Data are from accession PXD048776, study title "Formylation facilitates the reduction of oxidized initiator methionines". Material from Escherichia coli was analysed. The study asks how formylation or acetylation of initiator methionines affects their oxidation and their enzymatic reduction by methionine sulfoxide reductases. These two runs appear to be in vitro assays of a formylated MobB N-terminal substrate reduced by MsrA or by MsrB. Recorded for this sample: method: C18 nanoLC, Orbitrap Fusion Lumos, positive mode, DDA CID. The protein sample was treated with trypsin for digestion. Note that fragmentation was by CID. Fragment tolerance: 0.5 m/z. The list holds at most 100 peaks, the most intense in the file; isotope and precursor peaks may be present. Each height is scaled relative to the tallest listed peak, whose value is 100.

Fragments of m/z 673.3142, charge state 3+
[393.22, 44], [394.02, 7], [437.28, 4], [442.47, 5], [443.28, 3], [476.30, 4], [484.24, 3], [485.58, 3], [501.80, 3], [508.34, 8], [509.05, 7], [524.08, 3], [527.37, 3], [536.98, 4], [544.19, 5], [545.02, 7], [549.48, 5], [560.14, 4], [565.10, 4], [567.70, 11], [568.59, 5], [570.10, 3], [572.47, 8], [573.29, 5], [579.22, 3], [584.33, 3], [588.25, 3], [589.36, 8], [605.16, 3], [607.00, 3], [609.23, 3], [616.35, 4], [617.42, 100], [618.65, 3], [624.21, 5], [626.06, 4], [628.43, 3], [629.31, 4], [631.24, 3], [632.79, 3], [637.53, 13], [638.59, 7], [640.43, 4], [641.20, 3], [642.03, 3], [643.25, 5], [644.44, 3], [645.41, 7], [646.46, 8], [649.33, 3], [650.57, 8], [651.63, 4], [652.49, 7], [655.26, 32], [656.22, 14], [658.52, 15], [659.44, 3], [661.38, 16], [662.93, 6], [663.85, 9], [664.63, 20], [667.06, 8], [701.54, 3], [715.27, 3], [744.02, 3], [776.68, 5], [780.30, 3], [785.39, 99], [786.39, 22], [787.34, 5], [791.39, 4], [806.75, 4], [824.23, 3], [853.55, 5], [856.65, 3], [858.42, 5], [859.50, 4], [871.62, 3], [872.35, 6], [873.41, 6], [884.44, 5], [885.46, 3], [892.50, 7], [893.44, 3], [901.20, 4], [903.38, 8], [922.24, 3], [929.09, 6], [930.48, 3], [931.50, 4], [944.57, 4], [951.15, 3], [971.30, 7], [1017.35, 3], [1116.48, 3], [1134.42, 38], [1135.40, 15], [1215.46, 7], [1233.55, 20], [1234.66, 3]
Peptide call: SFDEDVDYYVPVAEIEK, very likely, 90%
Formula: C92H132N18O33; Calculated mass: 2016.9204 Da; Explained intensity: 45%; Bond coverage: 4 of 16; Taxon: Escherichia coli; Residues the ladder does not order: S1-Y8, P11-V12, A13-K17
Identified fragments: [(617.42, "b10(2+)"), (785.39, "y7"), (393.22, "y7(2+)"), (1134.42, "b9"), (786.39, "y7+i"), (1233.55, "b10"), (1135.40, "b9+i"), (567.70, "b9(2+)"), (589.36, "y5"), (971.30, "b8"), (884.44, "y8"), (1234.66, "b10+i"), (885.46, "y8+i")]